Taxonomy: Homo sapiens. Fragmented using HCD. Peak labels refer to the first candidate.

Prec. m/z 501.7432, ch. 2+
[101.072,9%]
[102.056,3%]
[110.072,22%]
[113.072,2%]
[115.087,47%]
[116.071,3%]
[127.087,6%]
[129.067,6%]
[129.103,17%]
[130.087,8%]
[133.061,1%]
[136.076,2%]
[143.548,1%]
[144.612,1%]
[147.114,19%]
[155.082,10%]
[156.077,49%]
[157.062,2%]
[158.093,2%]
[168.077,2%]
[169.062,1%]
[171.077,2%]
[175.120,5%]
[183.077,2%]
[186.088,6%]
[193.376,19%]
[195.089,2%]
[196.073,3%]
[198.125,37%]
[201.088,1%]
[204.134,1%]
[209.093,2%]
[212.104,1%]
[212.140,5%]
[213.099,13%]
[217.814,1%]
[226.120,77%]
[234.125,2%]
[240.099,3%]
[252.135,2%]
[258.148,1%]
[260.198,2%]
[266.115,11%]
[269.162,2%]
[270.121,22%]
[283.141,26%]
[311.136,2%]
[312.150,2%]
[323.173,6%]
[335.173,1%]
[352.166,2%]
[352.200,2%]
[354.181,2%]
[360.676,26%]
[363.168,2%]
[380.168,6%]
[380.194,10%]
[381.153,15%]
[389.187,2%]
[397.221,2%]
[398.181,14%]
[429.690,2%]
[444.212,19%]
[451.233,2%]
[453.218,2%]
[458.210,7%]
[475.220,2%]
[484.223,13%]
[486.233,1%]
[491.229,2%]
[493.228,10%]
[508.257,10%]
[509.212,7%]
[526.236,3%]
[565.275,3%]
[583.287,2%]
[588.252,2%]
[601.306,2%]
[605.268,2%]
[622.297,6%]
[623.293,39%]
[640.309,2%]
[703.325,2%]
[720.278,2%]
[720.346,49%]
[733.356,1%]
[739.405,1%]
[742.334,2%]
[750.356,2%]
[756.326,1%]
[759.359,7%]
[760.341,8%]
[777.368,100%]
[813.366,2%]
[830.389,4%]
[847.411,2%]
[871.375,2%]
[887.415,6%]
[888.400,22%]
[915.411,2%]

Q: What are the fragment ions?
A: imm Q 101.072; imm H 110.072; int. GP-CO 127.087; int. GP 155.082; y1 156.077; int. QG-CO 158.093; int. QG 186.088; y2-H2O 195.089; a2 198.125; b2-NH3 209.093; y2 213.099; b2 226.120; int. GPP 252.135; b3-NH3 266.115; y3 270.121; b3 283.141; y6^2 312.150; int. PPQ 323.173; y7-NH3^2 352.166; a4 352.200; int. PQQ 354.181; y7^2 360.676; b4-NH3 363.168; y4-H2O 380.168; b4 380.194; y4-NH3 381.153; y8^2 389.187; y4 398.181; int. PPQQ 451.233; y9^2 453.218; parent-NH3^2 493.228; int. PPQQG 508.257; y5-NH3 509.212; y5 526.236; int. PPQQGG 565.275; y6 623.293; y7-NH3 703.325; y7 720.346; y8-NH3 760.341; y8 777.368; b9-NH3 830.389; b9 847.411; y9-NH3 888.400

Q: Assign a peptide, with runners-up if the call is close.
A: PQGPPQQGGH (confidence 99%)

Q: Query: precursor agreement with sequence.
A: We calculate m/z 501.7412, so the error is +3.9 ppm.

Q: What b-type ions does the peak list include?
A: b2, b3, b4 and b9.